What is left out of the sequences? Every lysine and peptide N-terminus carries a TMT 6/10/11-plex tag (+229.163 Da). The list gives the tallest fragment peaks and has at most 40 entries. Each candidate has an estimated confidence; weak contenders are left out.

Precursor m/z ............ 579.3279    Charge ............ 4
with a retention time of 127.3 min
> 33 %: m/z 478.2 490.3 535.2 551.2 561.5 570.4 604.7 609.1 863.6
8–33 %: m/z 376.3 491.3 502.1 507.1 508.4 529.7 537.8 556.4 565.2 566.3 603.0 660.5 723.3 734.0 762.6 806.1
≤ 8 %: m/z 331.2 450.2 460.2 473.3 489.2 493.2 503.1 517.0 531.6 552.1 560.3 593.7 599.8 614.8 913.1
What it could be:
1. KVEFLEDFGSDVNK 99%
Mods: only the fixed ones
Molecular formula: C97[13C]12H171N20[15N]3O31
Calculated mass: 2313.2825 Da
Share of listed intensity explained: 30%
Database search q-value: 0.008
Organism: Homo sapiens
Precursor neutral mass: 2313.282 Da
Assignments:
y_1	376.3
y_2	490.3
b_6^2+	603.0
b_7^2+	660.5
b_8^2+	734.0
b_9^2+	762.6
b_11^2+	863.6
b_12^2+	913.1
y_2-NH3	473.3
b_10^2+ or y_12-H2O^2+	806.1
y_2 M+1	491.3

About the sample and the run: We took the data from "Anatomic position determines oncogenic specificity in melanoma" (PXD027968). Source species: Homo sapiens. Conditions of this sample: strain: WM3918; material: melanoma cells; genotype: CRKL overexpression; extract: anti-V5 immunoprecipitation; multiplexed groups: V5-tagged CRKL bait (6 replicates) and untagged CRKL control (5 replicates). The protease used was trypsin. The mass spectrometer used was Orbitrap Fusion Lumos, with CID as the fragmentation method. Fragment masses are of low resolution, good to about 0.5 m/z.